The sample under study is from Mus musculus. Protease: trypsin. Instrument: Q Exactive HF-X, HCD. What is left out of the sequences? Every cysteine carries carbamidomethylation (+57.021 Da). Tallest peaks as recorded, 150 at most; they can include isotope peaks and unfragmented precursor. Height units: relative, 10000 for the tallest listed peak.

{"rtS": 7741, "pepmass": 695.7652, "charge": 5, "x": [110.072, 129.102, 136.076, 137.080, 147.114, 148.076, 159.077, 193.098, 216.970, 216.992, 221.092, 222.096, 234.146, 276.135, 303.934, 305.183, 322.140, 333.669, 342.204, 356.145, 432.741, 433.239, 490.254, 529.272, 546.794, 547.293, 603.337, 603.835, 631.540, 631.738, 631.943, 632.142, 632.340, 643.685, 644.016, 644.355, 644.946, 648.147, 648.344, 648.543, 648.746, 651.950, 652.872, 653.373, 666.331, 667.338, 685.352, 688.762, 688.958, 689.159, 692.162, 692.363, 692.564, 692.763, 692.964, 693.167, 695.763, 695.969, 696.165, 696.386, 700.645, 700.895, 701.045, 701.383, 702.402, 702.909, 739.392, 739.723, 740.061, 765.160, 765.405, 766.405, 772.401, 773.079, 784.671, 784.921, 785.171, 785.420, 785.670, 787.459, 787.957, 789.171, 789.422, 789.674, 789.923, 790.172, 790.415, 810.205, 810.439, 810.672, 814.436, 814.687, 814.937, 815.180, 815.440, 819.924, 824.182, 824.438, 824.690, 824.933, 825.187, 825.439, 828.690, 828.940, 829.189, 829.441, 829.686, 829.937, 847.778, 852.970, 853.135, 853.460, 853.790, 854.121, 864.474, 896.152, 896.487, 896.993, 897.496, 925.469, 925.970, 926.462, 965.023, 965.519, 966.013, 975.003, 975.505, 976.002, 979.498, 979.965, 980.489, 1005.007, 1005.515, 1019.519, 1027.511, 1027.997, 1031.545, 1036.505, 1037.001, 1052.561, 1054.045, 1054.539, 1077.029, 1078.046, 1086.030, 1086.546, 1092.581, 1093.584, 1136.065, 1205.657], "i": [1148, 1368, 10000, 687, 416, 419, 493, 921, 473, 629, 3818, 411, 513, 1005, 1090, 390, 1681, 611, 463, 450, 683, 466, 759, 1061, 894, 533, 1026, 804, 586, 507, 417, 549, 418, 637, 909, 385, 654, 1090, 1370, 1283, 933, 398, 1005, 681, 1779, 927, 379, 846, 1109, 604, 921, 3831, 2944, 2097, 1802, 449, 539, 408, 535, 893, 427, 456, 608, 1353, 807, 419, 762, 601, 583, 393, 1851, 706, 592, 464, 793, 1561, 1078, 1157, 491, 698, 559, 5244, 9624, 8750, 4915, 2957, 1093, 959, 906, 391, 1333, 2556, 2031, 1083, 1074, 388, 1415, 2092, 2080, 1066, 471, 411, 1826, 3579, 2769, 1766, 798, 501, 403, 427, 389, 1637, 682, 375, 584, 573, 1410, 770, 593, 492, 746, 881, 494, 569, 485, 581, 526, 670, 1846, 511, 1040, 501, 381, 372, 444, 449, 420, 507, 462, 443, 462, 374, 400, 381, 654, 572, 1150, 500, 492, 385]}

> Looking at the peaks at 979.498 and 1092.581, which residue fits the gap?
The spacing of 113.083 matches leucine or isoleucine (L/I), whose residue mass is 113.084.

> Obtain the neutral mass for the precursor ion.
First m/z − 1.00728, then × 5: 3473.790 Da.

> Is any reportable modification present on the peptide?
No, none.

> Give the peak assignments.
  147.114 y1 +K
  234.146 y2 +S
  305.183 y3 +A
  529.272 y5 +SH
  666.331 y6 +H
  333.669 y6²⁺
  765.405 y7 +V
  864.474 y8 +V
  432.741 y8²⁺
  979.498 y9 +D
  490.254 y9²⁺
  1092.581 y10 +L
  546.794 y10²⁺
  1205.657 y11 +L
  603.337 y11²⁺
  652.872 y12²⁺ +V
  702.402 y13²⁺ +V
  787.459 y15²⁺ +GI
  852.970 y16²⁺ +M
  896.487 y17²⁺ +S
  965.023 y18²⁺ +H
  643.685 y18³⁺
  701.045 y20³⁺ +TA
  739.392 y21³⁺ +D
  772.401 y22³⁺ +V
  631.540 y29⁵⁺
  221.092 b2 +YG
  322.140 b3 +T
  979.965 b18²⁺
  1036.505 b19²⁺ +I
  1086.030 b20²⁺ +V
  129.102 y1-H2O
  1027.511 b19-H2O²⁺
  1027.997 b19-NH3²⁺
  1077.029 b20-H2O²⁺
  193.098 a2
  692.162 prec-H2O⁵⁺
  692.363 prec-NH3⁵⁺
  695.763 prec⁵⁺
  342.204 ELV internal
  356.145 PEE internal
  110.072 Imm-H
  136.076 Imm-Y
  137.080 Imm-Y M+1
  222.096 b2 M+1
  433.239 y8²⁺ M+1
  547.293 y10²⁺ M+1
  603.835 y11²⁺ M+1
  631.738 y29⁵⁺ M+1
  631.943 y29⁵⁺ M+2
  632.142 y29⁵⁺ M+3
  644.016 y18³⁺ M+1
  644.355 y18³⁺ M+2
  653.373 y12²⁺ M+1
  667.338 y6 M+1
  692.564 prec-NH3⁵⁺ M+1
  692.763 prec-NH3⁵⁺ M+2
  692.964 prec-NH3⁵⁺ M+3
  695.969 prec⁵⁺ M+1
  696.165 prec⁵⁺ M+2
  701.383 y20³⁺ M+1
  702.909 y13²⁺ M+1
  739.723 y21³⁺ M+1
  740.061 y21³⁺ M+2
  766.405 y7 M+1
  787.957 y15²⁺ M+1
  896.993 y17²⁺ M+1
  897.496 y17²⁺ M+2
  965.519 y18²⁺ M+1
  966.013 y18²⁺ M+2
  1037.001 b19²⁺ M+1
  1093.584 y10 M+1

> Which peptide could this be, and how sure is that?
YGTPEELKELVDTAHSMGIVVLLDVVHSHASK (99%)